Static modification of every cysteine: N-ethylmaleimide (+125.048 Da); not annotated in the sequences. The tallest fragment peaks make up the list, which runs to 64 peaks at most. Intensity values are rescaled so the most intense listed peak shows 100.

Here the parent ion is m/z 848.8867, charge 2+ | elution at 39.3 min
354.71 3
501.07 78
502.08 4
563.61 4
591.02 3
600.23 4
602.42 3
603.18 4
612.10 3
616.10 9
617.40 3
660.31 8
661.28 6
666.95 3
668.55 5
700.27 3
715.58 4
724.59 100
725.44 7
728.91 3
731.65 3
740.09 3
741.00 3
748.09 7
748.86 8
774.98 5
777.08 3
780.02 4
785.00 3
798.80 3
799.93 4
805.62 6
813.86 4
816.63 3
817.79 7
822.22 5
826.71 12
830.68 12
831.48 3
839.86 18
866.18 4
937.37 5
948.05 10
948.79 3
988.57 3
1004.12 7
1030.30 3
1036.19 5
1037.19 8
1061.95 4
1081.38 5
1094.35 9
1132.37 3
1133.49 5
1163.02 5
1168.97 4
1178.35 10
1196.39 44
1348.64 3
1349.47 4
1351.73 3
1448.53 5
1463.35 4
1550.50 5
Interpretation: FTPEQCHIDPATGR
Estimated confidence: 0.99
Modifications: only the fixed ones
Theoretical neutral mass: 1695.7675 Da
Share of listed intensity explained: 53%
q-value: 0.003
Neutral mass: 1695.759 Da
Stretches of unproven order: F1-T2, P3-Q5, C6-I8, P10-R14
What each peak is:
501.07  y5
616.10  y6 +D
1094.35  y9 +CHI
724.59  y12^2 +PEQ
603.18  b5
1081.38  b8 +CHI
1196.39  b9 +D
1178.35  b9-H2O
839.86  precursor-H2O^2
502.08  y5 13C

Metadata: The protease here was trypsin. Recorded with CID fragmentation (instrument: Orbitrap Fusion Lumos). The fragment scans are low resolution (about ±0.5 m/z).